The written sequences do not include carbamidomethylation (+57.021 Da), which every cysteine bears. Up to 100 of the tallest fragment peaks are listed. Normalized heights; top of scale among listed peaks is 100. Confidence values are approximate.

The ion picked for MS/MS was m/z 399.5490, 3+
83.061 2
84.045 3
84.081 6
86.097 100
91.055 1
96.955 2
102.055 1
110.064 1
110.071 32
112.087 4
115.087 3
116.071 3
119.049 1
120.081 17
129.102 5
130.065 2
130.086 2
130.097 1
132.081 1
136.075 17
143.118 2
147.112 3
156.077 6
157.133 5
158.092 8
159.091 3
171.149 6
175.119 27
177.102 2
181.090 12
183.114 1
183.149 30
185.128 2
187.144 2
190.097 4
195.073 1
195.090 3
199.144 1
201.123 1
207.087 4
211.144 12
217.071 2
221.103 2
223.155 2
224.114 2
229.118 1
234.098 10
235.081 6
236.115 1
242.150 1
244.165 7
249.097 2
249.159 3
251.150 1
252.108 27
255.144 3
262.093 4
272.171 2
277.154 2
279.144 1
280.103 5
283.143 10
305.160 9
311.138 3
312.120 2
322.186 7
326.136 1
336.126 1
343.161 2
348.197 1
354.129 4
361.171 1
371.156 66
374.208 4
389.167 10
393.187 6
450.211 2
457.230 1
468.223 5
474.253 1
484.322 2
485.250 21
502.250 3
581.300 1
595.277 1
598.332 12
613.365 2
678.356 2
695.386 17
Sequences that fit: {"HNHIPIYFR": "50%", "HNHIPLYFR": "50%"}
These differ only by I and L, which have the same mass.
Precursor neutral mass: 1195.625 Da
Fragment assignments under the best match: immonium L/I at 86.10, immonium H at 110.07, immonium R-NH3 at 112.09, immonium F at 120.08, immonium Y at 136.08, y1-NH3 at 158.09, y1 at 175.12, int(IP-CO) at 183.15, b3²⁺ at 195.09, int(IP) at 211.14, int(HI-CO) at 223.16, a2 at 224.11, b2-H2O at 234.10, b2-NH3 at 235.08, int(IY-CO) at 249.16, int(HI) at 251.15, b2 at 252.11, int(IY) at 277.15, int(YF-CO) at 283.14, y2-NH3 at 305.16, int(YF) at 311.14, y2 at 322.19, y5²⁺ at 348.20, a3 at 361.17, b3-H2O at 371.16, int(PIY) at 374.21, b3 at 389.17, y3-NH3 at 468.22, a4 at 474.25, y3 at 485.25, b4 at 502.25, y4 at 598.33, y5-NH3 at 678.36, y5 at 695.39

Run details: Digestion protease: trypsin. Ions fragmented via HCD.